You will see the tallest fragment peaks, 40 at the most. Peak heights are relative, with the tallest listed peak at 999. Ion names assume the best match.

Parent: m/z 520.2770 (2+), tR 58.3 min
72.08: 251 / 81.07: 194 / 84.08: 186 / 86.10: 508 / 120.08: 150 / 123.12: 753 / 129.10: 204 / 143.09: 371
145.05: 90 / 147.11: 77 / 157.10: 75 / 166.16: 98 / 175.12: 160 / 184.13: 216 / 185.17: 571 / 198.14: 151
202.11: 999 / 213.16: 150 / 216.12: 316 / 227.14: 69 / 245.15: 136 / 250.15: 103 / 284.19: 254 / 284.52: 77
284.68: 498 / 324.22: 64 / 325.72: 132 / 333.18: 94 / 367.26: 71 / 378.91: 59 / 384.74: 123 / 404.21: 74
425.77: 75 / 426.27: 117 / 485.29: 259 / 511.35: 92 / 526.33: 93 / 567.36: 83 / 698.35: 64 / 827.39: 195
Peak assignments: 72.08: imm(V) | 84.08: imm(K-NH3) | 86.10: imm(L/I) | 120.08: imm(F) | 129.10: y1-H2O | 147.11: y1 | 185.17: a2 | 213.16: b2 | 333.18: y3 | 404.21: y4 | 698.35: y6 | 827.39: y7
Possible identities:
1. VIEFFAGEK, high, 99%
Modifications: none | Theoretical neutral mass: 1038.5386 Da | Precursor error: +0.8 ppm | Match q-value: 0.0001 | Source protein: Haloacid dehalogenase-like hydrolase (Esi_0100_0020, D8LC90) | Organism: Ectocarpus siliculosus | Observed mass: 1038.539 Da | Order not shown by the fragments: V1-I2, G7-E8

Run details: Species sampled: Ectocarpus siliculosus. Experimental condition: strain: Ec32; material: histones from isolated nuclei; extract: acid-extracted histones, SDS-PAGE gel band, protease digest. The enzyme used for digestion was trypsin. Fragment spectra were generated by HCD and measured on Q Exactive HF-X.